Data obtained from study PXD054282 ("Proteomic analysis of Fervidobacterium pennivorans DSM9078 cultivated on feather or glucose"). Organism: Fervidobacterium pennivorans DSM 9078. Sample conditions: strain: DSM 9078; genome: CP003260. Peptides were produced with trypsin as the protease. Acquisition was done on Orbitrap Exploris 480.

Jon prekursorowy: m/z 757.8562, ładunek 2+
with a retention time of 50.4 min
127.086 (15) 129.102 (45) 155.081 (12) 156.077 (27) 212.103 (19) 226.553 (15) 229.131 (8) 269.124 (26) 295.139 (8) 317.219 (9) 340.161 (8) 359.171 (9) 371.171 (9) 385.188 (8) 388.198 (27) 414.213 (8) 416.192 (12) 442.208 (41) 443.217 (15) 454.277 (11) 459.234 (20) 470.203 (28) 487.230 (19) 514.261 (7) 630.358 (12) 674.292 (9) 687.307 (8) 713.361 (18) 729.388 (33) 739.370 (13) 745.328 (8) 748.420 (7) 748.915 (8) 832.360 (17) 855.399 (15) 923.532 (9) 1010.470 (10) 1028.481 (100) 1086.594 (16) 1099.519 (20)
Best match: GPNFAPVSAC[Carbamidomethyl]ATSVH, probability 99%
Modifications: carbamidomethylation on C10 | Chemical formula: C65H99N19O21S | Share of listed intensity explained: 54% | Bonds covered: 9 of 14 | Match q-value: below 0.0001 | From protein: 3-oxoacyl-[acyl-carrier-protein] synthase 2 (Ferpe_0891, H9UBW0) | Position in protein: 153-167 | Protein's organism: Fervidobacterium pennivorans | Cleavage: one end was not made by the enzyme | Residues whose order the peaks leave open: G1-P2, P6-V7, A11-V14
Interpreted peaks: 156.077 y1, 514.261 y5, 674.292 y6, 745.328 y7, 832.360 y8, 1028.481 y10, 1099.519 y11, 155.081 b2, 269.124 b3, 416.192 b4, 487.230 b5, 1010.470 y10-H2O, 470.203 b5-NH3, 127.086 a2, 388.198 a4, 459.234 a5, 212.103 internal PN, 359.171 internal PNF